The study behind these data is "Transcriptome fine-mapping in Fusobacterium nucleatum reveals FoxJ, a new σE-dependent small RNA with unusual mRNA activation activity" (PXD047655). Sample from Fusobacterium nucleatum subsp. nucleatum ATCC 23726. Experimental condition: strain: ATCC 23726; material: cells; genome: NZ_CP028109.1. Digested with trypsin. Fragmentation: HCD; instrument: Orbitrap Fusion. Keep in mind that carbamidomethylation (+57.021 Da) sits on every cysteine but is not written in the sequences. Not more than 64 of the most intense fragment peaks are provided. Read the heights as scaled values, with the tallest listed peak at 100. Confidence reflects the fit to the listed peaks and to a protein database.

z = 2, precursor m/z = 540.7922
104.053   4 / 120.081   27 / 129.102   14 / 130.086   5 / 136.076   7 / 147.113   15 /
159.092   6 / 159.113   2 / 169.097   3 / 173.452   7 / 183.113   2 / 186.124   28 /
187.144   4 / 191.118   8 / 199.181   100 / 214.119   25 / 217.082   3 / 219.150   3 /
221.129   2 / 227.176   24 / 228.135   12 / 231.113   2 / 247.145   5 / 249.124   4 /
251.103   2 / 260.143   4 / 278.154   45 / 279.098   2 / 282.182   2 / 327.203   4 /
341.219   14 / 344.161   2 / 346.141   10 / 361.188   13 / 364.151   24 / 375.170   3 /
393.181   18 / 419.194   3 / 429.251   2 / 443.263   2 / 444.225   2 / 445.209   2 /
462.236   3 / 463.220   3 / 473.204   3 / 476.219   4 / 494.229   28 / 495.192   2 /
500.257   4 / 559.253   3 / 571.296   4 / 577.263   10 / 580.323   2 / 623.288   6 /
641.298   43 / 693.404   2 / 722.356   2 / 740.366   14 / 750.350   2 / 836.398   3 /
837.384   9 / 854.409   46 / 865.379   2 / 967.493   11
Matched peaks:
104.053 → immonium M
120.081 → immonium F
129.102 → y1-H2O
130.086 → y1-NH3
147.113 → y1
186.124 → int(NV-CO)
199.181 → a2
214.119 → int(NV)
217.082 → int(TD)
219.150 → int(VF-CO)
221.129 → int(FT-CO)
227.176 → b2
228.135 → int(IN)
231.113 → int(FT-H2O)
247.145 → int(VF)
249.124 → int(FT)
260.143 → y2-H2O
278.154 → y2
327.203 → int(INV)
341.219 → b3
346.141 → int(FTD-H2O)
361.188 → int(NVF)
364.151 → int(FTD)
375.170 → y3-H2O
393.181 → y3
419.194 → y7-NH3 2+
462.236 → int(NVFT)
463.220 → int(VFTD)
476.219 → y4-H2O
494.229 → y4
495.192 → int(FTDM)
623.288 → y5-H2O
641.298 → y5
722.356 → y6-H2O
740.366 → y6
836.398 → y7-H2O
837.384 → y7-NH3
854.409 → y7
967.493 → y8
Likeliest peptide: IINVFTDMK
Match probability: 0.99
Not ruled out: nothing close
Modified residues: none
Chemical formula: C49H81N11O14S
Calculated mass: 1079.5685 Da
Matched intensity: 87%
Backbone bonds with an ion: 8 of 8
Species: Fusobacterium nucleatum
Residues the ladder does not order: none